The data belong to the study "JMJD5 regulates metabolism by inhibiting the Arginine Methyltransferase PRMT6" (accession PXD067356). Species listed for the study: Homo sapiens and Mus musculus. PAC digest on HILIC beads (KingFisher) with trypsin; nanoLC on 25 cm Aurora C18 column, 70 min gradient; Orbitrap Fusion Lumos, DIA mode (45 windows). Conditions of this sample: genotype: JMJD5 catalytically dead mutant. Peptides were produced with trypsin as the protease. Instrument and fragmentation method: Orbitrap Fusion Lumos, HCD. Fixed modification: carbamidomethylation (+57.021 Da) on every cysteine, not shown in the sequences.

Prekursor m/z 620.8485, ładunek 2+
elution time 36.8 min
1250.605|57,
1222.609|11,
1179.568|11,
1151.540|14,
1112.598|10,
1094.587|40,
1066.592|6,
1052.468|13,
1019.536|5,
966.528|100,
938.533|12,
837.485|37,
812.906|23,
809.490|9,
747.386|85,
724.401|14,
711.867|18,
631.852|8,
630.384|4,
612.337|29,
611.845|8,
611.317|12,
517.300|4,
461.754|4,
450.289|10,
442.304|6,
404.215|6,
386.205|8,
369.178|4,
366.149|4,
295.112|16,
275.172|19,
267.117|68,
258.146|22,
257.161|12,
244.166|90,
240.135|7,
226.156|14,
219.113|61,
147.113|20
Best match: [Gln->pyro-Glu]-QTELRLLEQK
Assignment confidence: 98%
Also possible: none
Molecular formula: C54H93N15O18
Monoisotopic mass: 1239.6823 Da
Error: +0.1 ppm
Matched intensity: 41%
Cleavages seen: 6 of 9
Precursor neutral mass: 1239.682 Da
Order not shown by the fragments: Q1-E3, L4-R5
Fragment ions: 147.113 = y1, 257.161 = y2-18, 258.146 = y2-17, 275.172 = y2, 386.205 = y3-18, 404.215 = y3, 450.289 = y7^2, 517.300 = y4, 611.317 = b5, 611.845 = p-18^2, 612.337 = p-17^2, 630.384 = y5, 724.401 = b6, 809.490 = a7, 837.485 = b7, 938.533 = a8, 966.528 = b8, 1066.592 = a9, 1094.587 = b9